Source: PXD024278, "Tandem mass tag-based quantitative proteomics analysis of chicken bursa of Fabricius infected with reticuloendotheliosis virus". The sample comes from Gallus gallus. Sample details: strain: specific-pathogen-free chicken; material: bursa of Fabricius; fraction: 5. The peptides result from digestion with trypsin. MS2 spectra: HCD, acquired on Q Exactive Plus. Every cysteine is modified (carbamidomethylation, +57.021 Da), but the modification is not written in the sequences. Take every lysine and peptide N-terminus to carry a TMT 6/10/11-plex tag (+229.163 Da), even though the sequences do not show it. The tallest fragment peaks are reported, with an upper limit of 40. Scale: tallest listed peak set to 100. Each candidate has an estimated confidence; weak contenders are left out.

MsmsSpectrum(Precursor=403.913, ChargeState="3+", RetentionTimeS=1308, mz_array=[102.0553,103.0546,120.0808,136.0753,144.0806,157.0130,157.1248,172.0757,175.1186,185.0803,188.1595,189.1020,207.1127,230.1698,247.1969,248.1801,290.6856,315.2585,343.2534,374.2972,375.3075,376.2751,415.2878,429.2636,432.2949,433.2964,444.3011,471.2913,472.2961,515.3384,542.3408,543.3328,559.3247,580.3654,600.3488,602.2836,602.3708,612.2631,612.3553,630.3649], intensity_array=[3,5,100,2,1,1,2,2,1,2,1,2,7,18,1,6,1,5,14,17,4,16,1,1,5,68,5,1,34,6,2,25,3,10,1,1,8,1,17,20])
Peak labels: 376.2751 -> y1 +K, 433.2964 -> y2 +G, 580.3654 -> y3 +F, 290.6856 -> y3++, 343.2534 -> b1 +L, 472.2961 -> b2 +E, 543.3328 -> b3 +A, 630.3649 -> b4 +S, 415.2878 -> y2-H2O, 612.3553 -> b4-H2O, 315.2585 -> a1, 444.3011 -> a2, 515.3384 -> a3, 602.3708 -> a4, 102.0553 -> imm E, 120.0808 -> imm F, 230.1698 -> tag ion
Proposed sequence: LEASFGK
Posterior probability: 99%
Elemental formula: C50[13C]8H94N10[15N]2O15
Calculated monoisotopic mass: 1208.7171 Da
Explained intensity: 84%
Bond coverage: 6 of 6
Organism: Gallus gallus
Precursor neutral mass: 1208.717 Da